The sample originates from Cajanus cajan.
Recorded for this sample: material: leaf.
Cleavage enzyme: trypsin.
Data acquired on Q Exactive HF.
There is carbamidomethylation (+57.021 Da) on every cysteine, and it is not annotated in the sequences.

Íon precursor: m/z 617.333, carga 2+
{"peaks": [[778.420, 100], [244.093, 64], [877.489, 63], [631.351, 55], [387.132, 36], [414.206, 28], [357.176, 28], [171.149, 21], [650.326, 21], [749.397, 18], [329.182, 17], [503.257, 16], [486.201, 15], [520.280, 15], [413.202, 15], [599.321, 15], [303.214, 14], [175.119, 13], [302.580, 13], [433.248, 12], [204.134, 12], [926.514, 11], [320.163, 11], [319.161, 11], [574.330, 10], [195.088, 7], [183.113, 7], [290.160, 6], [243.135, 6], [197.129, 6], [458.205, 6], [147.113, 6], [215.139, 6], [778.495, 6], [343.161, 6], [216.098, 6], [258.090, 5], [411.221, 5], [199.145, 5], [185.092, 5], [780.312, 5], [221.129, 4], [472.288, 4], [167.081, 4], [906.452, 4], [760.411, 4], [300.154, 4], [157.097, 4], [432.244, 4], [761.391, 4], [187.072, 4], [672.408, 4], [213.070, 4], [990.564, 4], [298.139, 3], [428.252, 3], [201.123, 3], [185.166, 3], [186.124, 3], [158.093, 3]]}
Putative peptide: GGEIVFGGVDRK (99%)
Modified residues: none | Monoisotopic mass: 1232.6513 Da | Backbone bonds with an ion: 7 of 11 | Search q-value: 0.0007 | From protein: Aspartic proteinase oryzasin-1 (KK1_010949, A0A151TX99) | Location: 207-218 | Observed mass: 1232.651 Da | Residues whose order the peaks leave open: G1-E3, G8-D10
Peak assignments:
  147.113 y(1)
  303.214 y(2)
  574.330 y(5)
  631.351 y(6)
  778.420 y(7)
  877.489 y(8)
  990.564 y(9)
  244.093 b(3)
  357.176 b(4)
  760.411 y(7)-H2O
  761.391 y(7)-NH3
  216.098 a(3)
  329.182 a(4)
  157.097 internal GV
  187.072 internal GE
  215.139 internal EI-CO
  243.135 internal EI
  300.154 internal GEI